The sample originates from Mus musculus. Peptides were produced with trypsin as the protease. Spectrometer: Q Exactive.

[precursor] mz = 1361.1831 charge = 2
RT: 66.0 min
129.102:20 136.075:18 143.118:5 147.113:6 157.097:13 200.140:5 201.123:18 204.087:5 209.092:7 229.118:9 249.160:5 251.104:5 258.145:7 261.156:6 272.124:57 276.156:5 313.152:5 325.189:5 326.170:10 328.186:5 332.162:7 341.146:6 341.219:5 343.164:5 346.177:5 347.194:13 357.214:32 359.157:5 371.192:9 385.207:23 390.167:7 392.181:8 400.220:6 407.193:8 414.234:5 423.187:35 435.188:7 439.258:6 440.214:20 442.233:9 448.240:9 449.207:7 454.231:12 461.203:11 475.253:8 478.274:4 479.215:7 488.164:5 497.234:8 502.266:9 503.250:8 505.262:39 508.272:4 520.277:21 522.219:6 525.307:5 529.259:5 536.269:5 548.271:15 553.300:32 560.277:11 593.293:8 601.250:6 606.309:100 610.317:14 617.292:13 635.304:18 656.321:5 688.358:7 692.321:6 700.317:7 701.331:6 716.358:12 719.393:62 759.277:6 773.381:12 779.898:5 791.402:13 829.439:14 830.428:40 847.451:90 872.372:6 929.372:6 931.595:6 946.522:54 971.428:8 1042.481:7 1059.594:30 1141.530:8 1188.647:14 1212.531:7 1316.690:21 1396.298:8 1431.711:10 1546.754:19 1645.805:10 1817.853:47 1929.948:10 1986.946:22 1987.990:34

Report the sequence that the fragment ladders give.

The 2+ precursor ion, m/z 1361.1831, has neutral mass 2720.352 Da.

The y ladder begins at 19.018 (water plus a proton) and is read from the C-terminus:
y1 147.113: +128.095 = K
y2 276.156: +129.043 = E
y3 347.194: +71.038 = A
y4 448.240: +101.046 = T
y5 505.262: +57.022 = G
y6 606.309: +101.047 = T
y7 719.393: +113.084 = L/I
y8 847.451: +128.058 = Q
y9 946.522: +99.071 = V
y10 1059.594: +113.072 = L/I
y11 1188.647: +129.053 = E
y12 1316.690: +128.043 = Q
y13 1431.711: +115.021 = D
y14 1546.754: +115.043 = D
y15 1645.805: +99.051 = V
y17 1817.853: +172.048 = possibly D + G (order not shown)
Remaining mass between the last y ion and MH+: 903.51 = a gap (residues unknown)

Take a proton (1.007) as the start and read the b series from the N-terminus:
b 157.097: +156.090 = possibly R, or G + V (order not shown)
b 272.124: +115.027 = D
b 385.207: +113.083 = L/I
b 548.271: +163.064 = Y
b 635.304: +87.033 = S
b 791.402: +156.098 = possibly R, or G + V (order not shown)

Joining the ladders at b 791.402 and y 1817.853: 113.11 = L/I

Combined: (156.090 Da)DLYS(156.098 Da)L(172.048 Da)VDDQELVQLTGTAEK. These steps give only the mass of each gap. Leu and Ile weigh the same, so both are written L.

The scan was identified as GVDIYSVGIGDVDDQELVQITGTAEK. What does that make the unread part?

GV accounts for the 156.090 gap (calc. 156.090).
VG accounts for the 156.098 gap (calc. 156.090).
GD accounts for the 172.048 gap (calc. 172.048).
The peptide's calculated mass is 2720.339 Da.

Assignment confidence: 0.99
Explained peaks:
a2 129.102
immonium Y 136.075
y1 147.113
b2 157.097
int DI-CO 201.123
int DI 229.118
int YS 251.104
y2-H2O 258.145
b3 272.124
y2 276.156
int VDI 328.186
int LVQ 341.219
int GIGD 343.164
y3 347.194
a4 357.214
int GTAE 359.157
int QEL 371.192
b4 385.207
int DIY 392.181
int QITG 400.220
int YSVG 407.193
y4 448.240
int DIYS 479.215
int DDQE 488.164
y5 505.262
a5 520.277
b5 548.271
y6 606.309
b6-H2O 617.292
b6 635.304
y13 2+ 716.358
y7 719.393
b8-H2O 773.381
b8 791.402
y8-H2O 829.439
y8-NH3 830.428
y8 847.451
y9 946.522
y10 1059.594
y11 1188.647
y12 1316.690
y13 1431.711
y14 1546.754
y15 1645.805
y17 1817.853
y19 1987.990